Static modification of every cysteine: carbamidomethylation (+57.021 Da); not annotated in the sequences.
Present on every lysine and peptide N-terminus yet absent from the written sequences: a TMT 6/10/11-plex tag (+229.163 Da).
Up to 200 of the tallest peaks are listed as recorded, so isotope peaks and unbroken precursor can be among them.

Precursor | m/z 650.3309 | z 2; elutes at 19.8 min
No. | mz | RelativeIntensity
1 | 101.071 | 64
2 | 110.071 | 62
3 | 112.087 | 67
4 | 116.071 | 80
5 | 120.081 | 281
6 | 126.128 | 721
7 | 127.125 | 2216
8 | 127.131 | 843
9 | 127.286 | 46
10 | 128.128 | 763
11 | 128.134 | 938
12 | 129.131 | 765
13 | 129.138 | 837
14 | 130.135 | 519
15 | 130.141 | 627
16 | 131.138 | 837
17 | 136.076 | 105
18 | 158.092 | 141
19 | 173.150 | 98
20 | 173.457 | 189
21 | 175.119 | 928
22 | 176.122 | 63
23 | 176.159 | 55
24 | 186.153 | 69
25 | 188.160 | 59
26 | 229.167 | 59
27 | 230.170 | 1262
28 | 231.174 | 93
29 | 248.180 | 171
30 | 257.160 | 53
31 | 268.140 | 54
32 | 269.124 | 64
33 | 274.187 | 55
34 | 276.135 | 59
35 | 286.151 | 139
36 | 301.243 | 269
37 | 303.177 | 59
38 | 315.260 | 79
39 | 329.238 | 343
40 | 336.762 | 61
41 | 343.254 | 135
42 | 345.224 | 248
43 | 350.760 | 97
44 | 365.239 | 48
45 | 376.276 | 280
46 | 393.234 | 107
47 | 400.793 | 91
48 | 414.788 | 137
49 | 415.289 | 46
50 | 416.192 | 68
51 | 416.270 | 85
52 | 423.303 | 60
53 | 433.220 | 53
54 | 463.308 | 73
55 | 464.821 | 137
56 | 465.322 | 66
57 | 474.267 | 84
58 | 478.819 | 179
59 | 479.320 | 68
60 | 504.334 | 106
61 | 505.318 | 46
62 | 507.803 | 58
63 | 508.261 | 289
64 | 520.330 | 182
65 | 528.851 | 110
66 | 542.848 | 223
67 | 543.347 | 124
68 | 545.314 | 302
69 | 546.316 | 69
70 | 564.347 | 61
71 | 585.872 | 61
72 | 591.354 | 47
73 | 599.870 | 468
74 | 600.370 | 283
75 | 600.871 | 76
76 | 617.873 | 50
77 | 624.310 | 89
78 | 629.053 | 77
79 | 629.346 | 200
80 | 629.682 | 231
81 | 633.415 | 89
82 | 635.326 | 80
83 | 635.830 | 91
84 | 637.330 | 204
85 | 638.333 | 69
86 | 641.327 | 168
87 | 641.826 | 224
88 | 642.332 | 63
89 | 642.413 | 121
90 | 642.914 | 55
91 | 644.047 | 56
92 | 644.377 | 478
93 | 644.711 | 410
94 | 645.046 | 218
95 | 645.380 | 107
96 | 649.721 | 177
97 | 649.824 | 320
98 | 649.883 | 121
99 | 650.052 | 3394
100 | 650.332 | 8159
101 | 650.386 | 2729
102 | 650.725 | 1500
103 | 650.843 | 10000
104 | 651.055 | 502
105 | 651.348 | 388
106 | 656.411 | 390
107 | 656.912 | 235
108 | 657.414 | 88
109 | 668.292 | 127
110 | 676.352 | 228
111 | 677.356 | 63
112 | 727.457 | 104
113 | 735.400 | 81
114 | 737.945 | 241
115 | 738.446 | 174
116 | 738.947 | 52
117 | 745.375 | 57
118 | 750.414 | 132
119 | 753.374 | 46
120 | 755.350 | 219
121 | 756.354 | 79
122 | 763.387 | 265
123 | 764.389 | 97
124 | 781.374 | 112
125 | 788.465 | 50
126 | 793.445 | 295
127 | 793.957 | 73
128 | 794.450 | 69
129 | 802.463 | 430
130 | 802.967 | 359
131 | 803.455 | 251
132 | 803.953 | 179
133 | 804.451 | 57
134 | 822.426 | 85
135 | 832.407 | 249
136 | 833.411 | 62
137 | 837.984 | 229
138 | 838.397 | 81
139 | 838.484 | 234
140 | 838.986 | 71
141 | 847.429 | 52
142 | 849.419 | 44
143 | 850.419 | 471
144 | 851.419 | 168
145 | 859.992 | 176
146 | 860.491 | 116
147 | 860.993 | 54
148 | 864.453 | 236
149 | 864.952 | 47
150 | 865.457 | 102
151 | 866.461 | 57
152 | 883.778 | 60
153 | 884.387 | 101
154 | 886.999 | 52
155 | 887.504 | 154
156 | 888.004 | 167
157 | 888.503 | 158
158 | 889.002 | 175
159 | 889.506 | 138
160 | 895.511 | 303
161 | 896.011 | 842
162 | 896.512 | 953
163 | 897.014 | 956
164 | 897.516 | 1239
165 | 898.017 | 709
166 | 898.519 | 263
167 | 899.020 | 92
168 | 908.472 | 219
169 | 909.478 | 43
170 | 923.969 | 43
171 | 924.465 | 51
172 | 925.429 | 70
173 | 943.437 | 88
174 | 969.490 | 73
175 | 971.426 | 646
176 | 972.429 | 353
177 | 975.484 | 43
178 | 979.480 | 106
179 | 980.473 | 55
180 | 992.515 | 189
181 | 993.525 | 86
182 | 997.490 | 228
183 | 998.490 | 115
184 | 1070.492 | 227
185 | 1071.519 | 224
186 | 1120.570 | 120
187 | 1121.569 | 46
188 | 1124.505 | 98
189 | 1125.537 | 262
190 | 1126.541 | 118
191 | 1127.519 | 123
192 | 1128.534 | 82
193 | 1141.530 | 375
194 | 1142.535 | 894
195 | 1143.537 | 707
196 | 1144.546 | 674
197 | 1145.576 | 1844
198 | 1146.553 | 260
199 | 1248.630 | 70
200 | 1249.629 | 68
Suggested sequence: VSEMSSFQR
Posterior probability: 99%
Precursor mass error: -1.5 ppm; Explained intensity: 37%; Cleavages seen: 8 of 8; Source protein: Fatty acid CoA ligase Acsl3 (ACSL3, O95573); Protein positions: 398-406; Organism: Homo sapiens; Observed mass: 1298.647 Da; Order taken from the database: none
Interpreted peaks: Imm-Q at 101.071; Imm-R-NH3 at 112.087; Imm-F at 120.081; tag reporter at 126.128; tag reporter at 127.125; tag reporter at 127.131; tag reporter at 128.128; tag reporter at 128.134; tag reporter at 129.131; tag reporter at 129.138; tag reporter at 130.135; tag reporter at 130.141; tag reporter at 131.138; y1-NH3 at 158.092; y1 at 175.119; y1 13C at 176.122; tag ion at 230.170; tag ion 13C at 231.174; y2-NH3 at 286.151; a1 at 301.243; y2 at 303.177; b1 at 329.238; b2 at 416.270; y3-NH3 at 433.220; b3 at 545.314; b3 13C at 546.316; y5 at 624.310; prec-H2O++ at 641.327; prec-H2O++ 13C at 641.826; prec-H2O++ 13C2 at 642.332; prec++ at 650.332; b4 at 676.352; b4 13C at 677.356; b5-H2O at 745.375; y6 at 755.350; y6 13C at 756.354; b5 at 763.387; b5 13C at 764.389; a6 at 822.426; b6-H2O at 832.407; b6-H2O 13C at 833.411; b6 at 850.419; b6 13C at 851.419; y7 at 884.387; a7 at 969.490; y8 at 971.426; y8 13C at 972.429; b7-H2O at 979.480; b7 at 997.490; b7 13C at 998.490; b8 at 1125.537; b8 13C at 1126.541
Probable second peptide in the scan: LKQQQNLYEAVR (3+), giving y2 at 274.187; y3 at 345.224; y4 at 474.267; y5 at 637.330; y6 at 750.414; y7 at 864.453; y8 at 992.515; y9 at 1120.570; y10 at 1248.630

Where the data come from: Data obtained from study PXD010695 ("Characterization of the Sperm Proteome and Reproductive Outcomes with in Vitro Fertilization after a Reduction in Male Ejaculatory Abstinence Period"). Sample: Homo sapiens. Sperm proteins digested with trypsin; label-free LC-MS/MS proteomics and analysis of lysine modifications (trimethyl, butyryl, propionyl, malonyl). Sample conditions: material: sperm from semen; clinical group: normal. Proteins were subjected to digestion with trypsin. For these measurements the instrument was Orbitrap Fusion and fragmentation was done by HCD.